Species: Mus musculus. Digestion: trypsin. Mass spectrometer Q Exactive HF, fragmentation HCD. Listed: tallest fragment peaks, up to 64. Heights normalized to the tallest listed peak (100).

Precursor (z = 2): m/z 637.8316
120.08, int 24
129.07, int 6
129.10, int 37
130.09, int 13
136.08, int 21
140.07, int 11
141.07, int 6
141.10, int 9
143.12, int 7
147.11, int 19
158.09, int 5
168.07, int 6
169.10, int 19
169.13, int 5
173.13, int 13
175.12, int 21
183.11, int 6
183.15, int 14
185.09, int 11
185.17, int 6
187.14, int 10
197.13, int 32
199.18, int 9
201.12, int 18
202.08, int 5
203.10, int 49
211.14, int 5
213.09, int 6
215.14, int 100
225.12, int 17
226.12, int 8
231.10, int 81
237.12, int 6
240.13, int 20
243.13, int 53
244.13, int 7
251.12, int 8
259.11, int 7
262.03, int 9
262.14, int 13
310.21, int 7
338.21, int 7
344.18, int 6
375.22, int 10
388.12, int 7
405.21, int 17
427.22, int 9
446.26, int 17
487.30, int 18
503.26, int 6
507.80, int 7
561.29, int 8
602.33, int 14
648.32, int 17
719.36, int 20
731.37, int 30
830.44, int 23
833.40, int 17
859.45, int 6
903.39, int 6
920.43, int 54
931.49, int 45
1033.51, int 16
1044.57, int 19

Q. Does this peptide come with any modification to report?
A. Negative.

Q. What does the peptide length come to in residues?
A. 11 amino acid residues.

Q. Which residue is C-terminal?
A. The residue is arginine (R).

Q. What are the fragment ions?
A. 158.09 -> y1-NH3, 175.12 -> y1, 203.10 -> a2, 213.09 -> b2-H2O, 231.10 -> b2, 344.18 -> b3, 427.22 -> b4-H2O, 487.30 -> y4, 602.33 -> y5, 731.37 -> y6, 830.44 -> y7, 931.49 -> y8, 1044.57 -> y9

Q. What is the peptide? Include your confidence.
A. TEITVEDQLAR
Confidence: 0.99

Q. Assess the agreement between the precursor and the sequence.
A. Computed m/z 637.8330, giving -2.2 ppm error.

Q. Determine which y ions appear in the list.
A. y1, y4, y5, y6, y7, y8 and y9.